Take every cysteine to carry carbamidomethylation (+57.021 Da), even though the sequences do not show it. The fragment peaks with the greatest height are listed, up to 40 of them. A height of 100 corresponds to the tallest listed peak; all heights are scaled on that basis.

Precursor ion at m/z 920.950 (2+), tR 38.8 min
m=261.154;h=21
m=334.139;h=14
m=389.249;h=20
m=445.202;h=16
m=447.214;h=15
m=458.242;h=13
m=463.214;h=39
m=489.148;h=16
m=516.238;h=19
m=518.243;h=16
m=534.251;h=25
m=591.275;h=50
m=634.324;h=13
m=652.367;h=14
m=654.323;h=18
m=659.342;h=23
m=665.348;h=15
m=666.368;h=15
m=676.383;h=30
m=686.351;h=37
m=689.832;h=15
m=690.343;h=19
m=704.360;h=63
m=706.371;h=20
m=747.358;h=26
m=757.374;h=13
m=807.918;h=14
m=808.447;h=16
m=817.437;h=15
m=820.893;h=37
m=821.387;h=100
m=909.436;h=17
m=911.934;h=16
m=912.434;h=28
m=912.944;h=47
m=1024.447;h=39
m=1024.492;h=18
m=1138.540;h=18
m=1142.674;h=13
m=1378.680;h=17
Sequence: SLFDAGLIDEDEFKNK
Assignment confidence: 99%
Chemical formula: C82H125N19O29
Calculated mass: 1839.8891 Da
Matched intensity: 58%
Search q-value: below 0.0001
Neutral mass: 1839.885 Da
Residues whose order the peaks leave open: S1-L2, E10-F13, N15-K16
Matched peaks:
  261.154 y2
  334.139 int FDA
  389.249 y3
  445.202 b4-H2O
  463.214 b4
  516.238 b5-H2O
  534.251 b5
  591.275 b6
  654.323 y11++
  686.351 b7-H2O
  704.360 b7
  747.358 y13++
  817.437 b8
  820.893 y14++
  909.436 y7
  911.934 p-H2O++
  912.434 p-NH3++
  912.944 p-NH3++ 13C
  1024.447 y8
  1378.680 y12

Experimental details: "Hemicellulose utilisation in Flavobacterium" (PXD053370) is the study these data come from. The sample was obtained from Flavobacterium sp. F52. Whole-cell proteomics of Flavobacterium strains grown on xyloglucan versus glucose as sole carbon source to identify the machinery for xyloglucan utilisation. Triplicate cultures were compared by label-free quantification, revealing an induced polysaccharide utilisation locus (XyGUL). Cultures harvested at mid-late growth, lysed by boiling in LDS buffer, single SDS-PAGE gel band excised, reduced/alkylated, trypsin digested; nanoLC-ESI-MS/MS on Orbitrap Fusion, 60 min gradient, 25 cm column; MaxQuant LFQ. Recorded for this sample: strain: DSM2064 (UW101); material: whole cells; medium: minimal A medium with xyloglucan. Protease for the digest: trypsin. Measured on Orbitrap Fusion.